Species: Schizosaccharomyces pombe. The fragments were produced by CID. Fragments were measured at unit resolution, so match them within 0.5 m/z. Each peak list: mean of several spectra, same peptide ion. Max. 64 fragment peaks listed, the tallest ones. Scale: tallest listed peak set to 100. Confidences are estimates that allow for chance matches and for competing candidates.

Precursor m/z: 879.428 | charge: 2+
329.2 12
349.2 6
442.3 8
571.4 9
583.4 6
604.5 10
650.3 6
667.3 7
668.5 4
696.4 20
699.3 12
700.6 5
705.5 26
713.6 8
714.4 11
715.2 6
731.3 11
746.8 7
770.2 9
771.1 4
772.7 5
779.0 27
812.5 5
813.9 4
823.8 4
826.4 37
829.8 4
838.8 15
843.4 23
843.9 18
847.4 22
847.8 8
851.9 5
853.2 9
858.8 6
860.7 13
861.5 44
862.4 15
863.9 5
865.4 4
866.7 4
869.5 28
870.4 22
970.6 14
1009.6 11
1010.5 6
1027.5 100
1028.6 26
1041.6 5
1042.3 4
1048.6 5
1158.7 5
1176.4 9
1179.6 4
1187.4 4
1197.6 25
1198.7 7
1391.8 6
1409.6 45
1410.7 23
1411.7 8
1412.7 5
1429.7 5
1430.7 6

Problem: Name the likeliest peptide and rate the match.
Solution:
* SNM(+15.99)PDGIGTGLQELGPR (prob. 99%)

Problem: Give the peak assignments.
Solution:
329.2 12 y3
349.2 6 b3
442.3 8 y4
571.4 9 y5
583.4 6 none
604.5 10 none
650.3 6 none
667.3 7 none
668.5 4 none
696.4 20 y14-H2O++
699.3 12 y6
700.6 5 none
705.5 26 y14++
713.6 8 none
714.4 11 b7-NH3
715.2 6 none
731.3 11 b7
746.8 7 none
770.2 9 none
771.1 4 none
772.7 5 none
779.0 27 y15++
812.5 5 y7
813.9 4 none
823.8 4 none
826.4 37 none
829.8 4 none
838.8 15 none
843.4 23 none
843.9 18 none
847.4 22 none
847.8 8 none
851.9 5 none
853.2 9 none
858.8 6 none
860.7 13 none
861.5 44 none
862.4 15 none
863.9 5 none
865.4 4 none
866.7 4 none
869.5 28 y8
870.4 22 none
970.6 14 y9
1009.6 11 y10-H2O
1010.5 6 none
1027.5 100 y10
1028.6 26 y10 isotope
1041.6 5 none
1042.3 4 none
1048.6 5 none
1158.7 5 none
1176.4 9 none
1179.6 4 y12-H2O
1187.4 4 b12
1197.6 25 y12
1198.7 7 y12 isotope
1391.8 6 y14-H2O
1409.6 45 y14
1410.7 23 y14 isotope
1411.7 8 none
1412.7 5 none
1429.7 5 b14
1430.7 6 b14 isotope

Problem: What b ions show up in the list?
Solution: b3, b7, b12 and b14.

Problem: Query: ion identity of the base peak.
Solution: The signal at m/z 1027.5 corresponds to y10, namely the last 10 residues (GTGLQELGPR), charge 1+.

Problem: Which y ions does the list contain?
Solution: y3, y4, y5, y6, y7, y8, y9, y10, y12, y14 and y15.